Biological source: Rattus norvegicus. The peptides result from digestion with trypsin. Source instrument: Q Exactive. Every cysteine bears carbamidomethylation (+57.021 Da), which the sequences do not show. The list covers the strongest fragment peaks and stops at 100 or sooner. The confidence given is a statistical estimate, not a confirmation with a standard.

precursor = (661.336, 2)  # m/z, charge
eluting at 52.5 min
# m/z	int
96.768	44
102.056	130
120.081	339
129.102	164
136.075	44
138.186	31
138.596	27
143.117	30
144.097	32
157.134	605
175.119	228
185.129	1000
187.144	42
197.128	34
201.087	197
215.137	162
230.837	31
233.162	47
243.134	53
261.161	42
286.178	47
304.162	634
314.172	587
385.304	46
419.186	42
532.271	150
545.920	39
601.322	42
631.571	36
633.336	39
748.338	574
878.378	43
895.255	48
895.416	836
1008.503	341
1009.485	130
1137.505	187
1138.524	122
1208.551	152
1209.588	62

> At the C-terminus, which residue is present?
R = arginine.

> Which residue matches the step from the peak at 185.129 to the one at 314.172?
The residue matching the gap of 129.043 is glutamate (E), residue mass 129.043.

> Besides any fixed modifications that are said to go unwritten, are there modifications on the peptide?
Nope.

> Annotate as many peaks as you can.
175.119: y1; 304.162: y2; 419.186: y3; 532.271: y4; 895.416: y7; 1008.503: y8; 185.129: b2; 314.172: b3; 157.134: a2; 286.178: a3; 201.087: internal AE; 215.137: internal EL-CO; 243.134: internal EL; 261.161: internal LF; 102.056: Imm-E; 120.081: Imm-F

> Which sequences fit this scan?
IAELFSELDER [high]

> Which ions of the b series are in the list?
b2 and b3.

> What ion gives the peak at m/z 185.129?
m/z 185.129, ion b2, the first 2 residues (IA), charge 1+.

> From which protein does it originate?
Serine protease inhibitor A3K (Serpina3k, P05545), residues 188 to 198.

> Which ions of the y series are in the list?
y1, y2, y3, y4, y7 and y8.